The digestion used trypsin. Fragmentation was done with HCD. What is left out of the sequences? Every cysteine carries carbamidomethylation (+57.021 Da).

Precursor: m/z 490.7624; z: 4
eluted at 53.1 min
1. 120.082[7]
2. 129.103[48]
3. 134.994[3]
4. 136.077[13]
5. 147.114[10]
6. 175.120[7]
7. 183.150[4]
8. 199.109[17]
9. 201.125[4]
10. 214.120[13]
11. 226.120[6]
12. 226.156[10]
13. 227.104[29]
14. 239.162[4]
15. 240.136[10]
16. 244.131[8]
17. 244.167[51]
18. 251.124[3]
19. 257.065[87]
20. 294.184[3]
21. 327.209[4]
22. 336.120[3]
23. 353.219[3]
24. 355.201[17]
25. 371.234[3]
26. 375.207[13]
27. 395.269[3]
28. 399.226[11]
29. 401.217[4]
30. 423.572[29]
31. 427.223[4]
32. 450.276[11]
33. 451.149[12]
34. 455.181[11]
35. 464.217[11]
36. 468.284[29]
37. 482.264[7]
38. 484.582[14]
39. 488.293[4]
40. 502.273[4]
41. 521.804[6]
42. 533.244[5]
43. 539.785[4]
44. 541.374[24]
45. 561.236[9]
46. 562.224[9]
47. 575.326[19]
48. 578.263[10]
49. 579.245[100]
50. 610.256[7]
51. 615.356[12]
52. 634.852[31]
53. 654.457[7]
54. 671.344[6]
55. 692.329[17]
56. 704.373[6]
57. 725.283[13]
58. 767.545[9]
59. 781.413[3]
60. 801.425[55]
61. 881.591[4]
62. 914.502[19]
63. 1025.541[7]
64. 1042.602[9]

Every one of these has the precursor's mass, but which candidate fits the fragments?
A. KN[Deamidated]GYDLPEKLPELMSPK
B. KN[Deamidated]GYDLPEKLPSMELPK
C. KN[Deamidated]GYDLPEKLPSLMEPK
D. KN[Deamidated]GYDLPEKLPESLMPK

D

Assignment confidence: confident, 99%
Fragment assignments: [(129.103, "y1-H2O"), (136.077, "imm(Y)"), (147.114, "y1"), (201.125, "int SL"), (226.120, "b2-H2O"), (226.156, "y2-H2O"), (227.104, "b2-NH3"), (244.131, "b2"), (244.167, "y2"), (336.120, "int N[Deamidated]GY"), (355.201, "int PEK"), (375.207, "y3"), (401.217, "y7^2+"), (423.572, "y11^3+"), (427.223, "int LPES"), (451.149, "int N[Deamidated]GYD"), (464.217, "b4"), (468.284, "int LPEK"), (488.293, "y4"), (521.804, "y9^2+"), (561.236, "b5-H2O"), (562.224, "b5-NH3"), (575.326, "y5"), (579.245, "b5"), (634.852, "y11^2+"), (692.329, "b6"), (704.373, "y6"), (801.425, "y7"), (914.502, "y8"), (1042.602, "y9")]